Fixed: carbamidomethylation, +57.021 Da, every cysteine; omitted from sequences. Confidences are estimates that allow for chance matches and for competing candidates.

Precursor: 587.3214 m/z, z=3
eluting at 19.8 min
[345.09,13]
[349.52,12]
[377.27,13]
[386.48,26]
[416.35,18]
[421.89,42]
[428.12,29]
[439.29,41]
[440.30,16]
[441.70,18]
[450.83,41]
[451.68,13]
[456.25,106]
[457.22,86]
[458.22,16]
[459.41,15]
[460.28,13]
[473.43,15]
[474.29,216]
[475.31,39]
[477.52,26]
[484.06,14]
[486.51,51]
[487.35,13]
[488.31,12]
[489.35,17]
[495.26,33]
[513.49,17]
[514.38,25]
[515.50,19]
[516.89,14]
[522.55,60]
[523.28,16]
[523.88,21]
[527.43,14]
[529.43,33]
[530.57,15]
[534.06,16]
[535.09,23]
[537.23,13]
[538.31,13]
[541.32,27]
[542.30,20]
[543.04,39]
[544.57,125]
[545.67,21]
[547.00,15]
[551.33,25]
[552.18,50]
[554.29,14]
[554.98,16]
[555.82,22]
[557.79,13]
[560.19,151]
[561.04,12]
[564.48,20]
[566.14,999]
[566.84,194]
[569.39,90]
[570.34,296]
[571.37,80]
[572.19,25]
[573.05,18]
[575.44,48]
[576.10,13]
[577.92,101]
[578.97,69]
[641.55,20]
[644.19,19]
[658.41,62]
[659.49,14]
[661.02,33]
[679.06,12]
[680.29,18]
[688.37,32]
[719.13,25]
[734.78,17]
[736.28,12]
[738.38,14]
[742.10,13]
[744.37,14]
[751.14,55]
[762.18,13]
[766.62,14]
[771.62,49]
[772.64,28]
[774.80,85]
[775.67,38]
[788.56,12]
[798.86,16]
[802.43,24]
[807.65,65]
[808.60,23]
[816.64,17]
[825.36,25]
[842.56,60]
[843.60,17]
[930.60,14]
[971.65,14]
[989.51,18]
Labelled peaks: 421.89 y7++, 541.32 b5, 544.57 y4 or y14+++, 658.41 y5, 659.49 y5 M+1, 688.37 b6, 751.14 b13++, 771.62 y6, 772.64 y6 M+1, 842.56 y7, 843.60 y7 M+1
Putative IDs: {"ERLAAM[+15.9949]TEALNQRIK": "99%"}
Precursor mass error: +0.7 ppm
Protein: 1-acyl-sn-glycerol-3-phosphate acyltransferase (plsC, O07584)
Protein positions: 176-190
Neutral mass: 1758.942 Da
Residues whose order the peaks leave open: E1-A5, T7-E8, N11-R13, I14-K15

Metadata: Source organism: Bacillus subtilis subsp. subtilis str. 168. The sample: strain: 168 trp+; material: cells (intracellular proteins); extract: Lys-C digest; method: LTQ Orbitrap Elite, CID. Fragmentation by CID. Fragment masses are of low resolution, good to about 0.5 m/z.